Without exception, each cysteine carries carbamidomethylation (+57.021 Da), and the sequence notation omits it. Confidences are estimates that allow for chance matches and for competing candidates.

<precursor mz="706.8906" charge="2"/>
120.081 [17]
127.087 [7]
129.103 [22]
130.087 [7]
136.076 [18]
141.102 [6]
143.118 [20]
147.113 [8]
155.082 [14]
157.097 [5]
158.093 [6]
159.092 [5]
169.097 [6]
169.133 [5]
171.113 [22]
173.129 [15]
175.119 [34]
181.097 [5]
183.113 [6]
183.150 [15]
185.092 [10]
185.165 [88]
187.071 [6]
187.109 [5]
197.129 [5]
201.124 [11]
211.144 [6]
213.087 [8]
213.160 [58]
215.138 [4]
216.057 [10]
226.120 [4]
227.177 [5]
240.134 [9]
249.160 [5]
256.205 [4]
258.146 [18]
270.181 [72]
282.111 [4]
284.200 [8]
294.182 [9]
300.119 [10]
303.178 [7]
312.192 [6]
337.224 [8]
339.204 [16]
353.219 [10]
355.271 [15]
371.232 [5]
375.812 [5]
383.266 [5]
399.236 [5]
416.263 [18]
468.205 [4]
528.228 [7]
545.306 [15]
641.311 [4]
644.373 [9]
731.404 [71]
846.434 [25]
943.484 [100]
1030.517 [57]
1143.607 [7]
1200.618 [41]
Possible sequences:
1) VLGLSPDSVEIQR (prob. 0.99)
PTMs: none
Calculated mass: 1411.7671 Da
Precursor error: -0.3 ppm
Neutral mass: 1411.767 Da
Fragment ions:
y1: 175.119
y2: 303.178
y3: 416.263
y4: 545.306
y5: 644.373
y6: 731.404
y7: 846.434
y8: 943.484
y9: 1030.517
y10: 1143.607
y11: 1200.618
b2: 213.160
b3: 270.181
b4: 383.266
y1-NH3: 158.093
y3-NH3: 399.236
a2: 185.165
a4: 355.271
LG-CO internal: 143.118
SP-CO internal: 157.097
SV-H2O internal: 169.097
LG internal: 171.113
LS-CO internal: 173.129
LS-H2O internal: 183.113
SP internal: 185.092
SV internal: 187.109
LS internal: 201.124
PD internal: 213.087
GLS-H2O internal: 240.134
GLS internal: 258.146
SPD internal: 300.119
LGLS internal: 371.232
PDSVE internal: 528.228
PDSVEI internal: 641.311

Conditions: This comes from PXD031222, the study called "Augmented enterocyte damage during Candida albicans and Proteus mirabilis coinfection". The study's record names Candida albicans and Proteus mirabilis HI4320. Recorded for this sample: strain: HI4320; medium: KBM cell culture medium; treatment: none (unconditioned medium); time: 5 h. Protease for the digest: trypsin. What were the spectra measured on? Q Exactive HF.